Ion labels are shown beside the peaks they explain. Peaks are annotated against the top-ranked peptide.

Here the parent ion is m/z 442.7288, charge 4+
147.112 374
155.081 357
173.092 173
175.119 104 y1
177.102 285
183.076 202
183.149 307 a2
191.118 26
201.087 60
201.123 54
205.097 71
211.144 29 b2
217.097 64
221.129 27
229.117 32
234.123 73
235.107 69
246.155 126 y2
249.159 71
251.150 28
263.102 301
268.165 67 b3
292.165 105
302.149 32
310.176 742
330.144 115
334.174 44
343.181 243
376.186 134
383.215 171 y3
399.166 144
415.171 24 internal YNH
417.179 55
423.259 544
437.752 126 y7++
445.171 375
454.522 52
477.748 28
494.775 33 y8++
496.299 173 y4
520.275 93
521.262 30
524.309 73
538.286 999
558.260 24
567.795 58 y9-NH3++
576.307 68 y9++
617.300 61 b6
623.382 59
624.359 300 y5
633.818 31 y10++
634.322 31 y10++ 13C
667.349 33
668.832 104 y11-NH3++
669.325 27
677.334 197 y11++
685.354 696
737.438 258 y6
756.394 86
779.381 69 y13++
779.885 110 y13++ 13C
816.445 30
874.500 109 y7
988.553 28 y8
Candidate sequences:
* PLGFSDYNHLQLHAR [0.99]
Mods: none | Formula: C80H118N24O22 | Mass error: +0.5 ppm | Explained intensity: 27% | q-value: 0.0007 | From protein: Capsular polysaccharide synthesis enzyme Cap5G (capG, Q6MME0) | Protein positions: 262-276 | Taxon: Bdellovibrio bacteriovorus | Residues whose order the peaks leave open: P1-L2

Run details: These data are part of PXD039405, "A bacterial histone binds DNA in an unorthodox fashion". Recorded for this sample: organism: Bdellovibrio bacteriovorus; material: cells; extract: whole cell extract; method: Q Exactive, HCD, 120 min gradient. Proteins were cut into peptides with trypsin. Fragmentation used: HCD.